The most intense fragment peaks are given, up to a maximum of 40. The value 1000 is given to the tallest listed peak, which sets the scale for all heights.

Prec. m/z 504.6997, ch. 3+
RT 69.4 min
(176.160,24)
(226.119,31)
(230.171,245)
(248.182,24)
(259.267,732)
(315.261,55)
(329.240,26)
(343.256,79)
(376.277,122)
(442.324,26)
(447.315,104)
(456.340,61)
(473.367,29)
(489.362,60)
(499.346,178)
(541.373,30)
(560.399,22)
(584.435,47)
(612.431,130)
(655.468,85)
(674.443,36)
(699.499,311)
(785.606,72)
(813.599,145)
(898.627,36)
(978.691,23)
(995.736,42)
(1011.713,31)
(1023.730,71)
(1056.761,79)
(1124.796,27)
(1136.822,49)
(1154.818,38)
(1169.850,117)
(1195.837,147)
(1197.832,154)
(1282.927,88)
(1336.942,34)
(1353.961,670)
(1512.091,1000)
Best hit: [TMT6plex]-LLK[TMT6plex]PLLK[TMT6plex]
Match confidence: confident
Alternatives: none
Elemental formula: C65[13C]12H137N12[15N]3O14
Cleavages seen: 5 of 6
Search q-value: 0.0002
Protein match: Uncharacterized FAD-linked oxidoreductase YgaK (ygaK, Q796Y5)
Protein's organism: Bacillus subtilis
Stretches of unproven order: P4-L5
Fragment annotation:
intact tag: 230.17
a1: 315.26
b1: 343.26
y1: 376.28
b4-17(2+): 447.32
b2: 456.34
y2: 489.36
b6-17(2+): 560.40
y3-18: 584.44
y4: 699.50
a3: 785.61
b3: 813.60
a5: 995.74
b5: 1023.73
y5: 1056.76
b6: 1136.82
y6: 1169.85
parent: 1512.09

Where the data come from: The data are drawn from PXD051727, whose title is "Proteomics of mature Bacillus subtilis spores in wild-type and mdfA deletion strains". This one is from Bacillus subtilis PY79. Sample details: strain: PY79; material: mature spores; extract: high pH reversed-phase peptide fraction; fraction: 8. Digested with trypsin. Spectra were acquired on Orbitrap Fusion.